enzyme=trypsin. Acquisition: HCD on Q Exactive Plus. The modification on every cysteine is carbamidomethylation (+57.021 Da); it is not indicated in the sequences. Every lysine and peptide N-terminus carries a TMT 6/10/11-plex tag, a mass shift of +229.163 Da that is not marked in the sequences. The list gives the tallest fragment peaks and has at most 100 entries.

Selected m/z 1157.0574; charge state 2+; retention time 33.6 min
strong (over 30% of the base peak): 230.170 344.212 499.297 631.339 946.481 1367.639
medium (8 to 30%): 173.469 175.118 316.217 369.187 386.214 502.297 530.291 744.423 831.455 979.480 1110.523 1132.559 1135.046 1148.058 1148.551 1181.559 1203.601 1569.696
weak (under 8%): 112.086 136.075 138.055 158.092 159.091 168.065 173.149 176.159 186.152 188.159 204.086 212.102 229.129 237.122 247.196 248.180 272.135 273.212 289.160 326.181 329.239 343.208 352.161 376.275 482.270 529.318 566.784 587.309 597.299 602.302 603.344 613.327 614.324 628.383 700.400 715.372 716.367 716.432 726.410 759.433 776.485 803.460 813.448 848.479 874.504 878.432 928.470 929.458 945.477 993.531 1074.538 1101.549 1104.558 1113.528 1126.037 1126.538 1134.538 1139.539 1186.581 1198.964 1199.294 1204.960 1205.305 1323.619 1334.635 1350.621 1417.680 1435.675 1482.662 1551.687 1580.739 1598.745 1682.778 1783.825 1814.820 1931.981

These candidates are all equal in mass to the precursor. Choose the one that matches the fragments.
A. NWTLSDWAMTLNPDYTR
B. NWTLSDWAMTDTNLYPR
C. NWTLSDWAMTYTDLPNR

C, sequence NWTLSDWAMTYTDLPNR.

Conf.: 99%
Annotated peaks:
499.30	y4+
946.48	b6+
344.21	b1+
1367.64	y11+
631.34	b3+
230.17	cleaved tag
1148.55	precursor-NH3++
530.29	b2+
386.21	y3+
744.42	b4+
369.19	y3-NH3+
1203.60	b8+
502.30	a2+
175.12	y1+
1132.56	b7+
1569.70	y13+
831.46	b5+
1181.56	y10+
1148.06	precursor-H2O++
979.48	y8+
1110.52	y9+
316.22	a1+
1682.78	y14+
1334.64	b9+
1482.66	y12+
614.32	y5+
272.14	y2-NH3+
715.37	y6+
482.27	y4-NH3+
603.34	a3+
878.43	y7+
1435.68	b10+
159.09	imm. W
716.43	a4+
1783.83	y15+
1104.56	a7+
613.33	b3-H2O+
929.46	b6-NH3+
1814.82	b13+
1417.68	b10-H2O+
212.10	PN internal
136.08	imm. Y
928.47	b6-H2O+
726.41	b4-H2O+
803.46	a5+
158.09	y1-NH3+
289.16	y2+
597.30	y5-NH3+
112.09	imm. R-NH3
813.45	b5-H2O+
1598.75	b11+
1350.62	y11-NH3+
1551.69	y13-H2O+
1580.74	b11-H2O+